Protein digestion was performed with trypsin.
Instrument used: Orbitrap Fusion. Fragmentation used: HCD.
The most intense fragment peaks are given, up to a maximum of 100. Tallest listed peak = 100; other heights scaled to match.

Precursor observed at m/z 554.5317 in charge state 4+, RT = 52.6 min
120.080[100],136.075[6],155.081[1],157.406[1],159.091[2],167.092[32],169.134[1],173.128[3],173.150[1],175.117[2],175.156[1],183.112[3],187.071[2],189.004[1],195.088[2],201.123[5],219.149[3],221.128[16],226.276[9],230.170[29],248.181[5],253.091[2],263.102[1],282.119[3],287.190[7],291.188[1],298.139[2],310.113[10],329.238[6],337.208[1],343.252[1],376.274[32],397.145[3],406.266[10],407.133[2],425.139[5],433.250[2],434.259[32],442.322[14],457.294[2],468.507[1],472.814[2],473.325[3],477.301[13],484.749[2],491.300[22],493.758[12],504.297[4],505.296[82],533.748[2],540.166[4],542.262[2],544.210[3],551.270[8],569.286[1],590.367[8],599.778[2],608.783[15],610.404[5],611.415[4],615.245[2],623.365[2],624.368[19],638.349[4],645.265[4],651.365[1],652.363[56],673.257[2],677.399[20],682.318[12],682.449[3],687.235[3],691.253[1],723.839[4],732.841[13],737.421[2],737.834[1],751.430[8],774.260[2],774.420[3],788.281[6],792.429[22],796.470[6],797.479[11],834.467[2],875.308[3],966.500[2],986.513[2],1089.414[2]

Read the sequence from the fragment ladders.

The precursor's neutral mass is 2214.098 Da, given m/z 554.5317 and charge 4+.

y series | from C-terminus | start H2O + H+ (19.018):
y1 376.274: +357.256 = K(+229.16)
y2 491.300: +115.026 = D
y3 590.367: +99.067 = V
y4 677.399: +87.032 = S
y5 792.429: +115.030 = D
y6 986.513: +194.084 = H(+57.02)
Gap from the last y ion to MH+: 1228.59 = an unassigned stretch

b ions: N-terminus first, starting mass one proton (1.007):
b1 287.190: +286.183 = G with the terminal +229.16
b2 434.259: +147.069 = F
b3 505.296: +71.037 = A
b4 652.363: +147.067 = F
b5 751.430: +99.067 = V

b 751.430 plus y 986.513 differs from the neutral mass plus two protons by 478.17 = an unassigned stretch

Result: (tmt)-GFAFV{478.17}H(cam)DSVDK(tmt), incomplete where a mass is shown.

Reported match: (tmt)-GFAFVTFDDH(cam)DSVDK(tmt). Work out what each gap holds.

478.17 Da is TFDD, whose residues add up to 478.170.
Peptide mass: 2214.100 Da (calculated).

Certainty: fairly high
Peak labels: 120.080 = immonium F; 173.128 = VT-CO internal; 183.112 = VT-H2O internal; 201.123 = VT internal; 230.170 = cleaved tag; 263.102 = FD internal; 282.119 = DH(cam)-CO internal; 287.190 = b1+; 310.113 = DH(cam) internal; 376.274 = y1+; 397.145 = H(cam)DS internal; 406.266 = a2+; 425.139 = DDH(cam) internal; 434.259 = b2+; 477.301 = a3+; 484.749 = y6-H2O++; 491.300 = y2+; 493.758 = y6++; 505.296 = b3+; 540.166 = DDH(cam)D internal; 542.262 = y7-H2O++; 551.270 = y7++; 590.367 = y3+; 599.778 = y8-H2O++; 608.783 = y8++; 624.368 = a4+; 652.363 = b4+; 677.399 = y4+; 682.318 = y9++; 723.839 = y10-H2O++; 732.841 = y10++; 751.430 = b5+; 774.420 = y5-H2O+; 792.429 = y5+; 834.467 = b6-H2O+; 986.513 = y6+